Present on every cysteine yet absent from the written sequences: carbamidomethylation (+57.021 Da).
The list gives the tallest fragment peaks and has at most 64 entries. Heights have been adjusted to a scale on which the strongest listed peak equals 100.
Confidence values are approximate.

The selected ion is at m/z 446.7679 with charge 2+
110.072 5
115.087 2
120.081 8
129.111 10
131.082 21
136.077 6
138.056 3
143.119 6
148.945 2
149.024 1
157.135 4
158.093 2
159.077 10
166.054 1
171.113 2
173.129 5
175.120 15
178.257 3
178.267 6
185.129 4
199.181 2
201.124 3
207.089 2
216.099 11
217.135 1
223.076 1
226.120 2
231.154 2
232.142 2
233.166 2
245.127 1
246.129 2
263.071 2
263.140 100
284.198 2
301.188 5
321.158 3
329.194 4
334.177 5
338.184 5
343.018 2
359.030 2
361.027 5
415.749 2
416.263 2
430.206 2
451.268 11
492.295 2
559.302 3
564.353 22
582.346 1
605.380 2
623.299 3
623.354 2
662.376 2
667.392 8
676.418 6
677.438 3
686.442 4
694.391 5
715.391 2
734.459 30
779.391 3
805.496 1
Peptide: SAGLLIYR, high, 99%
Calculated mass: 891.5178 Da; Share of listed intensity explained: 36%; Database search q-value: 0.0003; Order taken from the database: none
Fragment annotation: a2 at 131.082, immonium Y at 136.077, y1-NH3 at 158.093, b2 at 159.077, y1 at 175.120, b3 at 216.099, internal-GLL at 284.198, y2-NH3 at 321.158, y2 at 338.184, y3 at 451.268, y4 at 564.353, y5 at 677.438, y6 at 734.459, y7 at 805.496

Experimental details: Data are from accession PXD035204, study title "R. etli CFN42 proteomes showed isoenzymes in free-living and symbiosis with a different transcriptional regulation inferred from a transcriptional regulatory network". The sample derives from Rhizobium etli CFN 42. Experimental condition: strain: CFN42; material: bacteroids from root nodules; setting: symbiosis with Phaseolus vulgaris; time: 18 days post-inoculation. Enzyme used for proteolysis: trypsin. Note that the data were acquired on LTQ with HCD fragmentation.